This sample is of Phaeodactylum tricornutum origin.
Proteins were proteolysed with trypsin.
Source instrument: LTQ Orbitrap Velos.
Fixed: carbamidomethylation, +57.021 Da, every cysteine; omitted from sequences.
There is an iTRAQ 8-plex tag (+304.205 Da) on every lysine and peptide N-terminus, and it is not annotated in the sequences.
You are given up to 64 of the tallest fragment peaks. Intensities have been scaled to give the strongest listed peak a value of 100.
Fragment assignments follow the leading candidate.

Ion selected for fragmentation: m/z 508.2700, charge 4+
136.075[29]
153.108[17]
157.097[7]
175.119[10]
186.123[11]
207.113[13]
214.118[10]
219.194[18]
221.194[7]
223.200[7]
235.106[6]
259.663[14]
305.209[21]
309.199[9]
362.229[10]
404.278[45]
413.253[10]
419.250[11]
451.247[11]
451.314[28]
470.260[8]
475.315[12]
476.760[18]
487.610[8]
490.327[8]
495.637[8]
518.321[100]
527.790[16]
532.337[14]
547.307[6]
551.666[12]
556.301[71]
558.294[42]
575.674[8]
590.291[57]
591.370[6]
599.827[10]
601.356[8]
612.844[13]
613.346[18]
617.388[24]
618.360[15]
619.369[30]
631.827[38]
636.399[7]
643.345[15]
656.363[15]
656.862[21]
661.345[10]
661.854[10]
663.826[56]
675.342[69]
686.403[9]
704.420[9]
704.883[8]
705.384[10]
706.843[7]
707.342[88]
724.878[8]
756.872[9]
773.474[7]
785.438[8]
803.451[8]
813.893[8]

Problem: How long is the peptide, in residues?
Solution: Number of residues: 11.

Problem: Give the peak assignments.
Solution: y1 175.119; y4++ 451.247; y6++ 590.291; y7++ 663.826; y8++ 707.342; y9++ 756.872; y10++ 813.893; b1 404.278; b2 518.321; b3 617.388; b4 704.420; y4-CH4SO++ 419.250; y6-CH4SO++ 558.294; y7-CH4SO++ 631.827; y8-CH4SO++ 675.342; y9-CH4SO++ 724.878; b4-H2O 686.403; a2 490.327; imm(Y) 136.075; whole tag 305.209

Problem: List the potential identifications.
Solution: VNVSFYDM[Oxidation]M[Oxidation]KR
Probability: 99%
Runners-up: none

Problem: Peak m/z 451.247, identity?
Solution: At m/z 451.247 the ion is y4++, which denotes the last 4 residues (MMKR), charge 2+.